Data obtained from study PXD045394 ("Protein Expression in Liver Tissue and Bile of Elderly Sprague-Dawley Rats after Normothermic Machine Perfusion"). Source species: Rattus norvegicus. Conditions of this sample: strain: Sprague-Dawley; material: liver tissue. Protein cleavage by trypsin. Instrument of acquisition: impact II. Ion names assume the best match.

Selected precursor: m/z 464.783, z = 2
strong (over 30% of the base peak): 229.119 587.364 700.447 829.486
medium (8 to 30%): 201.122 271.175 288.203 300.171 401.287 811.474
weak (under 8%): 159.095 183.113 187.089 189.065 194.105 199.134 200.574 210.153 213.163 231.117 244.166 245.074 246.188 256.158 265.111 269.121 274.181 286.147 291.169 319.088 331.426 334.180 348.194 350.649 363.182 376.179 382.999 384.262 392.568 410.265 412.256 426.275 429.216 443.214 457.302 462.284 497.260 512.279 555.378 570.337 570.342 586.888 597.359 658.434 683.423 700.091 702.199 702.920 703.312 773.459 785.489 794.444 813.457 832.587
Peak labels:
* 288.20 = y2 +IR
* 401.29 = y3 +L
* 587.36 = y4 +W
* 700.45 = y5 +I
* 829.49 = y6 +E
* 229.12 = b2 +VE
* 271.18 = y2-NH3
* 384.26 = y3-NH3
* 570.34 = y4-NH3
* 683.42 = y5-NH3
* 811.47 = y6-H2O
* 201.12 = a2
* 300.17 = int(IW)
Putative IDs:
- VEIWLIR [very strong]
Chemical formula: C45H73N11O10; Theoretical neutral mass: 927.5542 Da; Bonds covered: 5 of 6; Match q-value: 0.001; Neutral mass: 927.551 Da; Stretches of unproven order: I6-R7